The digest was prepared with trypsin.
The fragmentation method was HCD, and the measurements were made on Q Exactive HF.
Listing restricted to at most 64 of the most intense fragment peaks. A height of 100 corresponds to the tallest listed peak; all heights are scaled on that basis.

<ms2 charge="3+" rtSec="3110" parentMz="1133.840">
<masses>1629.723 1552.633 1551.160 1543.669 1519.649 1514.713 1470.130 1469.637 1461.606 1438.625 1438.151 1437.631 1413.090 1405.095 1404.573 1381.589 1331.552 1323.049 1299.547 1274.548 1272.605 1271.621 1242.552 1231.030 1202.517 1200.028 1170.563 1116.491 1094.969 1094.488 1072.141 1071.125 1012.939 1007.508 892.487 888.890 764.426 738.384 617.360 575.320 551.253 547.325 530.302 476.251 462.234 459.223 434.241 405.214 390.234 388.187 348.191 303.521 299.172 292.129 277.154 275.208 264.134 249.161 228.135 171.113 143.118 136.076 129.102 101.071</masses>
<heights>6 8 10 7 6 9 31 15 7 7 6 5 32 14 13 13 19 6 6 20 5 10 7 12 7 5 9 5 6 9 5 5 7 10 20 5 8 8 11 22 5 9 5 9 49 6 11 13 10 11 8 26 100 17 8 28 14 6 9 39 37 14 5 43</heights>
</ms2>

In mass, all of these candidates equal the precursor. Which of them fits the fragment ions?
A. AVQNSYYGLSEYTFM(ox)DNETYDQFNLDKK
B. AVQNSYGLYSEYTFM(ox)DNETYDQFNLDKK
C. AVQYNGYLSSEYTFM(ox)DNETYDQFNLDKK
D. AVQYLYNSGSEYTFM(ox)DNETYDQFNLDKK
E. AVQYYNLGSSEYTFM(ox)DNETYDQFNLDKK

D, sequence AVQYLYNSGSEYTFM(ox)DNETYDQFNLDKK. In terms of matched b and y ions, the counts are 17 for A, 17 for B, 19 for C, 25 for D and 20 for E.

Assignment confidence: high, 99%
Peak assignments:
  299.172 b3+
  462.234 b4+
  101.071 Imm-Q
  171.113 b2+
  143.118 a2+
  1413.090 y23++
  1470.130 y24++ isotope
  275.208 y2+
  575.320 b5+
  892.487 y7+
  1274.548 y21++
  1331.552 y22++
  292.129 internal QY
  1469.637 y24++
  136.076 Imm-Y
  264.134 internal QY-CO
  1404.573 y23-NH3++
  405.214 internal QYL
  1231.030 y20++
  617.360 y5+
  434.241 a4+
  1271.621 y10+
  1007.508 y8+
  1551.160 y25++
  390.234 y3+
  228.135 internal VQ
  547.325 a5+
  1094.488 y17++
  1170.563 y9+
  1514.713 y12+
  738.384 b6+
  277.154 internal YL
  764.426 y6+
  1012.939 y16++
  1202.517 y19++
  1242.552 y21-CH4SO++
  1323.049 y22-NH3++
  249.161 internal YL-CO
  1629.723 y13+
  888.890 y14++
  129.102 y1-H2O+
  1437.631 y24-CH4SO++